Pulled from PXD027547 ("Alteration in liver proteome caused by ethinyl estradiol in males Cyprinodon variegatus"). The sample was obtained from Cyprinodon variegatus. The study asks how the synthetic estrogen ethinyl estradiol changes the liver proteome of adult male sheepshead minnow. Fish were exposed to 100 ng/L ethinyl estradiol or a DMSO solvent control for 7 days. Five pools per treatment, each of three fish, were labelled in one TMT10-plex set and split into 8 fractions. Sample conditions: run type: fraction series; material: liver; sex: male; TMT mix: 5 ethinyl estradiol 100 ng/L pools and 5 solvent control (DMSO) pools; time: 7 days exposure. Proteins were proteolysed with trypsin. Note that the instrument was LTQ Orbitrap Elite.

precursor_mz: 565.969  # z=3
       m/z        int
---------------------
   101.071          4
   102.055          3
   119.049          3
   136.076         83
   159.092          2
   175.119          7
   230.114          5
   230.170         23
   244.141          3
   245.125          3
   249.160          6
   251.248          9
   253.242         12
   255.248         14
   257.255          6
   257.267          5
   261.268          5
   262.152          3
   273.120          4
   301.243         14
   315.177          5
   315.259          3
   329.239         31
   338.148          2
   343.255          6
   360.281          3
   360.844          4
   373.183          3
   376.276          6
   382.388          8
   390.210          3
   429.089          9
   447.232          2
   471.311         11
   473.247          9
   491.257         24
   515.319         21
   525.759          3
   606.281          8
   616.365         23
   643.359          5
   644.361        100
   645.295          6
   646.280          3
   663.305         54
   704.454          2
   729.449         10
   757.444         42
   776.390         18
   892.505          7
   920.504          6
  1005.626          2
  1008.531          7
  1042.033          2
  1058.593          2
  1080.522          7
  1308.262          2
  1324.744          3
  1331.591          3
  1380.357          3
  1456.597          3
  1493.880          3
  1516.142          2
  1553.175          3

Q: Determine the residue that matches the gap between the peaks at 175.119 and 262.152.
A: gap=87.033; residue=serine (S); residue mass=87.032

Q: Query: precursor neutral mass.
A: (m/z − 1.00728) × 3 = 1694.885 Da.

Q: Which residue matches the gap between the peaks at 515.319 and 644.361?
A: The gap amounts to 129.042; the matching residue is glutamate (E) at residue mass 129.043.

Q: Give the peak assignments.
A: imm Q = 101.071; imm E = 102.055; imm Y = 136.076; imm W = 159.092; y1 = 175.119; TQ internal = 230.114; tag ion = 230.170; y2-H2O = 244.141; y2-NH3 = 245.125; y2 = 262.152; a1 = 301.243; b1 = 329.239; y3-NH3 = 373.183; y3 = 390.210; y4-H2O = 473.247; y4 = 491.257; b2 = 515.319; y5 = 606.281; a3 = 616.365; b3 = 644.361; y6-H2O = 645.295; y6-NH3 = 646.280; y6 = 663.305; a4 = 729.449; b4 = 757.444; y7 = 776.390; b5 = 920.504

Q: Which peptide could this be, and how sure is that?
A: (tmt)-VWELYIGDTQSR, probability 99%

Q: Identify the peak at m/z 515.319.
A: m/z 515.319: b2, the first 2 residues (VW), charge 1+.

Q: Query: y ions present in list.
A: y1, y2, y3, y4, y5, y6 and y7.

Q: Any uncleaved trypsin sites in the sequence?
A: No missed sites.

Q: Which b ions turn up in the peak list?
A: b1, b2, b3, b4 and b5.